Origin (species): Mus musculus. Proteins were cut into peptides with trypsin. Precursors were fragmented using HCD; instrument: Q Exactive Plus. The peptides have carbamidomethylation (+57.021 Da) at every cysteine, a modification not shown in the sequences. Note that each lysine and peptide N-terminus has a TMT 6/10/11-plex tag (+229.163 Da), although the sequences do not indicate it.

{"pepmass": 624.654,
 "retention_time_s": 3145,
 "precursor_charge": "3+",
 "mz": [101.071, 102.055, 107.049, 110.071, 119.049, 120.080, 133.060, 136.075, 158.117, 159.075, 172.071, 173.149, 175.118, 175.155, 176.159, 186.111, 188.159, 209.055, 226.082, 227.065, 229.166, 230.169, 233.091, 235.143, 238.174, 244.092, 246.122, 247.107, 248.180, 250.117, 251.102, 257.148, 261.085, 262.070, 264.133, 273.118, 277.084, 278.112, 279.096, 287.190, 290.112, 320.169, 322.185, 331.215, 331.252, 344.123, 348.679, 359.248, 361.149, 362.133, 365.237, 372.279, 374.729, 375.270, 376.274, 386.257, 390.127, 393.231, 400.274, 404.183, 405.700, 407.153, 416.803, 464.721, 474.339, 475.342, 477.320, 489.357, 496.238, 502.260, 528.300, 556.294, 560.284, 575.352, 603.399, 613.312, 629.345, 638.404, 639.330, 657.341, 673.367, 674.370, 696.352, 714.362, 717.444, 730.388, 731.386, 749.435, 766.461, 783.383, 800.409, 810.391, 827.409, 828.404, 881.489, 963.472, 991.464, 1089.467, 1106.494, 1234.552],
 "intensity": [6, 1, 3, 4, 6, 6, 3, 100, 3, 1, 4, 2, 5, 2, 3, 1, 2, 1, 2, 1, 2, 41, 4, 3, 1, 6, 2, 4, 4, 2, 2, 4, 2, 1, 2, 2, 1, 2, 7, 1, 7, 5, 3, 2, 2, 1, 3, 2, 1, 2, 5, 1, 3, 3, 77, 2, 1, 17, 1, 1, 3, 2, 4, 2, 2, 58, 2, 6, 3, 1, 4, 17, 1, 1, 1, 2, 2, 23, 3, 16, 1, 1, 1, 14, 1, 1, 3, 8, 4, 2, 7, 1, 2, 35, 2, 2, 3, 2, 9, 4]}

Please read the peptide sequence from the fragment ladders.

The precursor has m/z 624.654 and charge 3+, which gives a neutral mass of 1870.940 Da.

Start at 19.018 (water plus a proton) and follow the y series from the C-terminus:
y1 376.274: +357.256 = K(+229.16)
y2 475.342: +99.068 = V
y3 638.404: +163.062 = Y
y4 766.461: +128.057 = Q
y5 881.489: +115.028 = D
Last y ion to whole peptide (MH+): 990.46 = an unresolved gap

b series (read from the N-terminus; start 1.007, a proton):
b1 393.231: +392.224 = Y with the terminal +229.16
b2 556.294: +163.063 = Y
b3 657.341: +101.047 = T
b4 714.362: +57.021 = G
b5 828.404: +114.042 = N
b6 991.464: +163.060 = Y
b7 1106.494: +115.030 = D
b8 1234.552: +128.058 = Q
Between the last b ion and the whole peptide (MH+ - H2O): 619.38 = an unresolved gap

YYTGNYDQYVK is the matched peptide, and its calculated mass is 1870.951 Da.

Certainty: 99%
Peak assignments: [(101.071, "Imm-Q"), (136.075, "Imm-Y"), (159.075, "internal-TG"), (172.071, "internal-GN"), (230.169, "whole tag"), (238.174, "y(2)++"), (244.092, "internal-DQ"), (250.117, "internal-NY-CO"), (251.102, "internal-YD-CO"), (273.118, "internal-TGN"), (278.112, "internal-NY"), (279.096, "internal-YD"), (359.248, "y(1)-NH3"), (365.237, "a(1)"), (376.274, "y(1)"), (393.231, "b(1)"), (407.153, "internal-YDQ"), (475.342, "y(2)"), (528.300, "a(2)"), (556.294, "b(2)"), (629.345, "a(3)"), (638.404, "y(3)"), (639.330, "b(3)-H2O"), (657.341, "b(3)"), (696.352, "b(4)-H2O"), (714.362, "b(4)"), (749.435, "y(4)-NH3"), (766.461, "y(4)"), (800.409, "a(5)"), (810.391, "b(5)-H2O"), (828.404, "b(5)"), (881.489, "y(5)"), (963.472, "a(6)"), (991.464, "b(6)"), (1089.467, "b(7)-NH3"), (1106.494, "b(7)"), (1234.552, "b(8)")]